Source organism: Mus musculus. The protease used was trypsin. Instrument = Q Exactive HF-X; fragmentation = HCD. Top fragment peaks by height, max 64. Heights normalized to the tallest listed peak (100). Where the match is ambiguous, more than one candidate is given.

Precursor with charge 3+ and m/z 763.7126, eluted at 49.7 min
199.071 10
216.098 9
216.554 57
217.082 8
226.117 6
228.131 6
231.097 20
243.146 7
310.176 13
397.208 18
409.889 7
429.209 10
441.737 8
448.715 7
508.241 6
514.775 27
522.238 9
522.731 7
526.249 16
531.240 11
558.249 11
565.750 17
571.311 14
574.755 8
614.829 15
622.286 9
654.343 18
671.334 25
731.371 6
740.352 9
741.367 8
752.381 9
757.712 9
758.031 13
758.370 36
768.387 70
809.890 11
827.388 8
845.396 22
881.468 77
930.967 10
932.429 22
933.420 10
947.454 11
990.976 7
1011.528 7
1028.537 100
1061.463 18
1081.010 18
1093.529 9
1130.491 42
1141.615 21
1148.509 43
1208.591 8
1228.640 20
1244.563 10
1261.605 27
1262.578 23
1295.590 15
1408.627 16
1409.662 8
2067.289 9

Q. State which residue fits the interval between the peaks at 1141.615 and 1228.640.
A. Gap 87.025: serine (S), residue mass 87.032.

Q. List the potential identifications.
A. KGQDELSSSESLFINKESYK [0.99]

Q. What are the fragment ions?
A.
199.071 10 int(SE-18)
216.098 9 ?
216.554 57 ?
217.082 8 int(SE)
226.117 6 ?
228.131 6 int(IN)
231.097 20 ?
243.146 7 int(NK)
310.176 13 y2
397.208 18 y3
409.889 7 ?
429.209 10 b4
441.737 8 ?
448.715 7 ?
508.241 6 y4-18
514.775 27 y8^2
522.238 9 b10-18^2
522.731 7 b10-17^2
526.249 16 y4
531.240 11 b10^2
558.249 11 b5
565.750 17 b11-18^2
571.311 14 y9^2
574.755 8 b11^2
614.829 15 y10^2
622.286 9 b12-18^2
654.343 18 y5
671.334 25 b6
731.371 6 ?
740.352 9 b7-18
741.367 8 ?
752.381 9 ?
757.712 9 precursor-18^3
758.031 13 precursor-17^3
758.370 36 b7
768.387 70 y6
809.890 11 y14^2
827.388 8 b8-18
845.396 22 b8
881.468 77 y7
930.967 10 y16^2
932.429 22 b9
933.420 10 ?
947.454 11 ?
990.976 7 ?
1011.528 7 ?
1028.537 100 y8
1061.463 18 b10
1081.010 18 y19^2
1093.529 9 ?
1130.491 42 b11-18
1141.615 21 y9
1148.509 43 b11
1208.591 8 ?
1228.640 20 y10
1244.563 10 b12-17
1261.605 27 ?
1262.578 23 ?
1295.590 15 ?
1408.627 16 ?
1409.662 8 ?
2067.289 9 ?

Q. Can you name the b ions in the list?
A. b4, b5, b6, b7, b8, b9, b10 and b11.

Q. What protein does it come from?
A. Myeloid cell nuclear differentiation antigen-like protein (Mndal, D0QMC3), residues 103 to 122; it is shared, with other genes numbering 3.

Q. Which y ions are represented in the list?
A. y2, y3, y4, y5, y6, y7, y8, y9, y10, y14, y16 and y19.

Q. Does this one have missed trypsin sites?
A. Total missed: 2 (after K1 and K16).